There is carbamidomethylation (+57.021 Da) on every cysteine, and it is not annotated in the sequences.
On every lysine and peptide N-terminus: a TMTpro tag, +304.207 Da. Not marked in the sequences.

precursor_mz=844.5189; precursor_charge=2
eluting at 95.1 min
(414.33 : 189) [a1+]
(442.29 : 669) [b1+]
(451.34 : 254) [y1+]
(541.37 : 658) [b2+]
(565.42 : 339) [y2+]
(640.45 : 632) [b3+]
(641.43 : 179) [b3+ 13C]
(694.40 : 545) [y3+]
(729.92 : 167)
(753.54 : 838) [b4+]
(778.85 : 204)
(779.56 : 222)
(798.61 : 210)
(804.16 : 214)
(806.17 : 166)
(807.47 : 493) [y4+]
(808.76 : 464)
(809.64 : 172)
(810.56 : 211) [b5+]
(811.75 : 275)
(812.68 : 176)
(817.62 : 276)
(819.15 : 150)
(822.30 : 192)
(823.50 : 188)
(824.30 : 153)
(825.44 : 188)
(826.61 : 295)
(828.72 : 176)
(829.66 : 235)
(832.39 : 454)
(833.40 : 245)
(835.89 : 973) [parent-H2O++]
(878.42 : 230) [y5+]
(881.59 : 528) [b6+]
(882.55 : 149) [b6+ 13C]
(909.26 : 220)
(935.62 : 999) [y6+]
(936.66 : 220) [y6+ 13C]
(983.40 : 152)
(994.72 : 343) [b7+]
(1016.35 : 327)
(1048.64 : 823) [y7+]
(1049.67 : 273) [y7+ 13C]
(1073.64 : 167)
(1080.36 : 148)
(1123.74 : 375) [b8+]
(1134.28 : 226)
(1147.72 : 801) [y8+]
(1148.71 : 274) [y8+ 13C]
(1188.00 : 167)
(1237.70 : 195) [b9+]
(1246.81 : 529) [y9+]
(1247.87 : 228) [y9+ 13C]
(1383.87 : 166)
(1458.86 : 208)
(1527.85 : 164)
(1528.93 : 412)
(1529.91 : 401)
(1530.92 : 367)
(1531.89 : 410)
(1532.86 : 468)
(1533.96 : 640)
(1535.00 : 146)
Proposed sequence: HVVLGAIENK (0.99)
Mods: only the fixed ones | Formula: C64[13C]14H132N16[15N]4O20 | Calculated mass: 1687.0278 Da | Error: -2.7 ppm | Taxon: Homo sapiens | Measured neutral mass: 1687.023 Da

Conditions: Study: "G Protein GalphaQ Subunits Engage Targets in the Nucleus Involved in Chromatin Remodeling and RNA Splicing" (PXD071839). Source organism: Homo sapiens. Sample conditions: strain: HEK293A; material: cells; extract: streptavidin pulldown of biotinylated proteins; multiplexed conditions: Galphaq(Q209L)-TurboID, Galphaq(wild type)-TurboID, TurboID-CaaX control. enzyme=trypsin. Instrument: Orbitrap Fusion (fragmentation by CID). MS2 resolution: low (0.5 m/z tolerance).